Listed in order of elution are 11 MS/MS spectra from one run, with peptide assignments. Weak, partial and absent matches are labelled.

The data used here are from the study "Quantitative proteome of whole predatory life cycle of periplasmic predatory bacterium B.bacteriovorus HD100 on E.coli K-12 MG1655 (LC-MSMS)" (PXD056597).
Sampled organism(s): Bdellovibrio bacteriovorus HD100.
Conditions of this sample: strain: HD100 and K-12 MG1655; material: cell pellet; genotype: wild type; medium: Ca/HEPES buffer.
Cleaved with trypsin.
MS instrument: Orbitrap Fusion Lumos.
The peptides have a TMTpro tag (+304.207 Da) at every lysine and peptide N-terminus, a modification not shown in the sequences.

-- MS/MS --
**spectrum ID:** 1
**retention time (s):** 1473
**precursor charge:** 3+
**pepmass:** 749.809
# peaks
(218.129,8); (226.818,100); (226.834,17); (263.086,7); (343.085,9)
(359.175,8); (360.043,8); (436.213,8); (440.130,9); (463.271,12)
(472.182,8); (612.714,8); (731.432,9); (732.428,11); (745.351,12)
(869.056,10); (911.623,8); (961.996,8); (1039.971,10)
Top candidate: unidentified
Neutral mass: 2246.405 Da

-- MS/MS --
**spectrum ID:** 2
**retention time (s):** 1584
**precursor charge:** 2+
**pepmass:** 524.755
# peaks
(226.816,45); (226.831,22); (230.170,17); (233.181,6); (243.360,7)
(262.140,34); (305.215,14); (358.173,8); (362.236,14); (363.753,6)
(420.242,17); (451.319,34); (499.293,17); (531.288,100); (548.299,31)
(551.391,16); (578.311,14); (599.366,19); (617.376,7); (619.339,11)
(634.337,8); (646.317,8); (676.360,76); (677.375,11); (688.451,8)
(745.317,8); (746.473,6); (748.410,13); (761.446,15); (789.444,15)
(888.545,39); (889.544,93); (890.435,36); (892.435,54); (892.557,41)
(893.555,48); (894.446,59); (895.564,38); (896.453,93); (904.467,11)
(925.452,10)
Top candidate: unassigned
Neutral mass: 1047.495 Da

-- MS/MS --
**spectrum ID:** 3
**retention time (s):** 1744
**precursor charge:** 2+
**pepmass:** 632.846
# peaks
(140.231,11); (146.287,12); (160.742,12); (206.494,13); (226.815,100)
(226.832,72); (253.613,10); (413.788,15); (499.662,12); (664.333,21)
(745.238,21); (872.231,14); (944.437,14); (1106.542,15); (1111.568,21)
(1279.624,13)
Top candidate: none found
Neutral mass: 1263.677 Da

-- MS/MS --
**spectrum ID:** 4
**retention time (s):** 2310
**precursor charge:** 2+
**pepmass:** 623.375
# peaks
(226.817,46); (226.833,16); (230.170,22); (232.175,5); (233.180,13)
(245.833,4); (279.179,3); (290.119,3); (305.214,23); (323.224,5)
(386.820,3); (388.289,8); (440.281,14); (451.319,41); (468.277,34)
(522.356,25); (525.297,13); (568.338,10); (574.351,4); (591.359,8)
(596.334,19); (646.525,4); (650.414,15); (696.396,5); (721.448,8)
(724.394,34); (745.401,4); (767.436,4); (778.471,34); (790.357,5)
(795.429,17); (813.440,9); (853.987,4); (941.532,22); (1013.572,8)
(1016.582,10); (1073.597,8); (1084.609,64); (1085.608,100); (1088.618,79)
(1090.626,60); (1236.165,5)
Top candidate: unassigned
Neutral mass: 1244.735 Da

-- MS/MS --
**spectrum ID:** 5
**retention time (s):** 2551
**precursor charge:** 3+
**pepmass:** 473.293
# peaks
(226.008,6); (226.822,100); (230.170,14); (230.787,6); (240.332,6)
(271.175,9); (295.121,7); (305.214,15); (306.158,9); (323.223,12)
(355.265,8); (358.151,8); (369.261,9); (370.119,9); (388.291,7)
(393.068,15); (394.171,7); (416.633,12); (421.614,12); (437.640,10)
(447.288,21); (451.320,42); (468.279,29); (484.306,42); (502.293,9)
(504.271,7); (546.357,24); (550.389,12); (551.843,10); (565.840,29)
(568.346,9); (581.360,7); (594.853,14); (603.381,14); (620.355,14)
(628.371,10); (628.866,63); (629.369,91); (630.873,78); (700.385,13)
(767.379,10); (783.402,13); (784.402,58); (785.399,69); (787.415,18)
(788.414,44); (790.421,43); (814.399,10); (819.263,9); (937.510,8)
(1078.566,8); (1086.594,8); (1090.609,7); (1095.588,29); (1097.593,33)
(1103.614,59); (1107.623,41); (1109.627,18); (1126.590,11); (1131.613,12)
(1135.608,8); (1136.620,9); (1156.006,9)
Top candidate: no peptide assigned
Neutral mass: 1416.857 Da

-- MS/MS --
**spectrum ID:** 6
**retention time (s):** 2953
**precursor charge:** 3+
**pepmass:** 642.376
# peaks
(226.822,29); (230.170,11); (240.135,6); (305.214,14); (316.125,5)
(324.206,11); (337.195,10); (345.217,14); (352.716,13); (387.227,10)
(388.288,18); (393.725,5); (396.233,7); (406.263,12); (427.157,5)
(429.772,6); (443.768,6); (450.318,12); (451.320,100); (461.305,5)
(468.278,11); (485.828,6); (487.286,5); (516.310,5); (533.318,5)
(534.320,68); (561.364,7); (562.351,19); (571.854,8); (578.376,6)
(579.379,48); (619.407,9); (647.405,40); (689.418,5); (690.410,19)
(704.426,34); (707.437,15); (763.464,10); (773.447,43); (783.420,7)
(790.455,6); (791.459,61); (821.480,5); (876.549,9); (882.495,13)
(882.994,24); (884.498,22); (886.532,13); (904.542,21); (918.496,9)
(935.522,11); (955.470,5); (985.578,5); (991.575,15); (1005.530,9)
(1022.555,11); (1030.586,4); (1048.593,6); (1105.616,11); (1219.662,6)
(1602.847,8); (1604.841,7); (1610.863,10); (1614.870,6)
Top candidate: YLSDGDSKK (40%); alternatively none of these (60%)
Neutral mass: 1924.106 Da
Labelled peaks:
451.320: y1
485.828: y3(2+)
571.854: y5(2+)
468.278: b1
783.420: b4
955.470: b6
305.214: intact tag
Probable co-eluting peptide: TQIGSLSGGNQQK (3+), giving b2 534.320, y2 579.379, b3 647.405, b4 704.426, y3 707.437, b5 791.459, y4 821.480, b6 904.542, y6 935.522, b7 991.575, y7 1022.555, b8 1048.593, b9 1105.616, b10 1219.662

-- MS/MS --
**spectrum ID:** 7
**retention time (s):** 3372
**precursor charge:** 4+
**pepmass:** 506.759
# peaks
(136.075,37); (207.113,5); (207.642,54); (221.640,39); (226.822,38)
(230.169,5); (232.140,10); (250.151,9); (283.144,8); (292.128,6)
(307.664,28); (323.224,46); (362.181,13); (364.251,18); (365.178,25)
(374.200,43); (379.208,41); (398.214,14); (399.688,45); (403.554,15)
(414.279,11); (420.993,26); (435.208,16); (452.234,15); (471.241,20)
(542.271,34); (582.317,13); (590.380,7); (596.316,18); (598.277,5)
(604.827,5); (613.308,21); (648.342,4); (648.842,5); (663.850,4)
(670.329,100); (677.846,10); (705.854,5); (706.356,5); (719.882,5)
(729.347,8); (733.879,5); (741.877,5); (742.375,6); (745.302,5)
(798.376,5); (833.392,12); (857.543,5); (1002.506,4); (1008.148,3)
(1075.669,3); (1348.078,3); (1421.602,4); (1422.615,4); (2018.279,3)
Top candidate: not identified
Neutral mass: 2023.007 Da

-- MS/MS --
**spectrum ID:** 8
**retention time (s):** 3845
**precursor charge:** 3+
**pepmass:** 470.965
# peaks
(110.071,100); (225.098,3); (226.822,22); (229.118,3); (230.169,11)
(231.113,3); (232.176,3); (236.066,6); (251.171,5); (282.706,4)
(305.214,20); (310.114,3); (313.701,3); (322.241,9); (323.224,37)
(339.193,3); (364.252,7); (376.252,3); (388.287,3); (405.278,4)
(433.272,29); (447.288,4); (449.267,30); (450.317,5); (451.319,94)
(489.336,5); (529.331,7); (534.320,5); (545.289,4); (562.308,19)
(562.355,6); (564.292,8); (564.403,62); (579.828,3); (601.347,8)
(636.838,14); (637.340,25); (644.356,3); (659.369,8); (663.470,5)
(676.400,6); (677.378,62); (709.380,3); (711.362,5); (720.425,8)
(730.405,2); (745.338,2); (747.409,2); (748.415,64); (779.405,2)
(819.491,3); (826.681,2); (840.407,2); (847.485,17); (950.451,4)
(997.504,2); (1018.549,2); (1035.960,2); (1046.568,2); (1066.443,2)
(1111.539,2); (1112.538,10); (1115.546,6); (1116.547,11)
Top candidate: GTVDAVLK (75%); alternatively none of these (25%)
Neutral mass: 1409.873 Da
Labelled peaks:
451.319: y1
564.403: y2
282.706: y2(2+)
663.470: y3
562.355: b3
677.378: b4
748.415: b5
847.485: b6
659.369: b4-H2O
730.405: b5-H2O
720.425: a5
819.491: a6
305.214: intact tag

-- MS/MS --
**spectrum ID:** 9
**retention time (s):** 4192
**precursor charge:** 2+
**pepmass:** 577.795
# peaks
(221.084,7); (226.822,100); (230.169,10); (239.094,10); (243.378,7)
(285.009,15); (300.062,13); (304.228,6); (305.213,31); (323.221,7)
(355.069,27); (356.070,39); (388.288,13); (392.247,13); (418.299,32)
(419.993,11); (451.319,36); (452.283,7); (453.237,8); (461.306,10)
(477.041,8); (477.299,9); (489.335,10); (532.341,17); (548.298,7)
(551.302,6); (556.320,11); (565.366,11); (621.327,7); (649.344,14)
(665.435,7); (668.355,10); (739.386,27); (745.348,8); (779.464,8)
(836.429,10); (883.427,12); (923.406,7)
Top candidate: no confident match
Neutral mass: 1153.575 Da

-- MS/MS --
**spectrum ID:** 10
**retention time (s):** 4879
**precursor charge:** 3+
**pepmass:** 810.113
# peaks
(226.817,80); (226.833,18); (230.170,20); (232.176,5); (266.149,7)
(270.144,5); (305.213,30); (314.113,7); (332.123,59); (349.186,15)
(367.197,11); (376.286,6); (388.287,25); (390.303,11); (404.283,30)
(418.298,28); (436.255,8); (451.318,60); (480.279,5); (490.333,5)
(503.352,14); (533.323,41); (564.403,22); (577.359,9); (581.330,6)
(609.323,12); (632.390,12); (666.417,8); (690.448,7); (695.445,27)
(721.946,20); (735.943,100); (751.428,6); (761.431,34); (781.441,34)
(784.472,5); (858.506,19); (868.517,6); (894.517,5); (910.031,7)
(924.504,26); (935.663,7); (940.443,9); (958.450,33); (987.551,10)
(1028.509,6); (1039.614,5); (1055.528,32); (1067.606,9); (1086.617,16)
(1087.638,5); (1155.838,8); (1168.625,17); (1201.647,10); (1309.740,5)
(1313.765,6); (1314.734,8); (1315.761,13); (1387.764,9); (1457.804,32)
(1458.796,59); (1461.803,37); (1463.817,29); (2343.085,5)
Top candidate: not identified
Neutral mass: 2427.317 Da
Seems to contain ions of: LDVEYMIK (2+), giving y1 451.318, b2 533.323, y2 564.403, b3 632.390, y3 695.445, y4 858.506, b5 924.504, y5 987.551, y6 1086.617, b7 1168.625, y7 1201.647

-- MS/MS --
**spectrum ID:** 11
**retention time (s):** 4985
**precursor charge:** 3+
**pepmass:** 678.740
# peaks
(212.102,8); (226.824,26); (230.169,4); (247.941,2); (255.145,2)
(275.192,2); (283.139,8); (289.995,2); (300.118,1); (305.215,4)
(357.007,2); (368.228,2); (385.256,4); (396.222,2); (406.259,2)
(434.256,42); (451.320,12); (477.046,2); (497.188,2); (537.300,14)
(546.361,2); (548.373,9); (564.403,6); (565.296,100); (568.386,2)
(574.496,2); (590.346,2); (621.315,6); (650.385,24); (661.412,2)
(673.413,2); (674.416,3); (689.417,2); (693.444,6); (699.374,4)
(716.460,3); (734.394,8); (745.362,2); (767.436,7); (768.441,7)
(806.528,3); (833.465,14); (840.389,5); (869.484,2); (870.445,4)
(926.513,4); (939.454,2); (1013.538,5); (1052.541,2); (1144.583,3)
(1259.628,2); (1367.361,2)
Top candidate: GGSDLVPGQLIELK (90%)
Neutral mass: 2033.198 Da
Residues the ladder does not order: G1-D4, P7-L10
Labelled peaks:
451.320: y1
564.403: y2
693.444: y3
806.528: y4
621.315: b4
734.394: b5
833.465: b6
305.215: intact tag